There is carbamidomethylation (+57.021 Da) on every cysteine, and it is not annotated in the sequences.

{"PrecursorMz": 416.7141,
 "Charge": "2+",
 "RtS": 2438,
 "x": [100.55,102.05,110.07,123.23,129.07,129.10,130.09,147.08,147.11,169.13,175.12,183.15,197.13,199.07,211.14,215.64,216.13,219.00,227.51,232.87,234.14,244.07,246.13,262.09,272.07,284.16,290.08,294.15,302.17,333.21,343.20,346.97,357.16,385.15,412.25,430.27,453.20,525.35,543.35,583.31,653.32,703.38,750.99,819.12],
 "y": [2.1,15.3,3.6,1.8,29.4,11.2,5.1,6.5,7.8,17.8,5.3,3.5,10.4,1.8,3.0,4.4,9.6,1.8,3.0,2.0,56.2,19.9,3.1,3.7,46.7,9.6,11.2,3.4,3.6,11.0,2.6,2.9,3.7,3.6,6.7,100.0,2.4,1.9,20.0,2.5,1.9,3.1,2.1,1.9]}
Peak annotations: 147.11 [y1 +K]; 234.14 [y2 +S]; 333.21 [y3 +V]; 430.27 [y4 +P]; 215.64 [y4 2+]; 543.35 [y5 +I]; 703.38 [y6 +C]; 290.08 [b2 +EC]; 129.10 [y1-H2O]; 130.09 [y1-NH3]; 216.13 [y2-H2O]; 412.25 [y4-H2O]; 272.07 [b2-H2O]; 385.15 [b3-H2O]; 102.05 [a1]; 262.09 [a2]; 169.13 [int PV-CO]; 183.15 [int IP-CO]; 197.13 [int PV]; 211.14 [int IP]; 284.16 [int PVS]
Hits: {"ECIPVSK": "near certain"}
Mods: only the fixed ones | Chemical formula: C35H61N9O12S | Theoretical neutral mass: 831.4160 Da | Share of listed intensity explained: 77% | Organism: Saccharomyces cerevisiae | Order not shown by the fragments: none

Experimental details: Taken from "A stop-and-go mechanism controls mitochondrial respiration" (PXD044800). The biological source of the sample is Saccharomyces cerevisiae. The study asks how assembly of respiratory complex IV and ATP synthase (complex V) is coordinated in yeast mitochondria, identifying the protein Mra1 as a brake on complex IV assembly. Mitochondria from wild-type and knockout yeast were analysed by complexome profiling (blue-native gel slices) and by differential label-free proteomics of triplicate mitochondrial preparations. Recorded for this sample: material: mitochondria. The protease here was trypsin. The instrument was Orbitrap Exploris 480.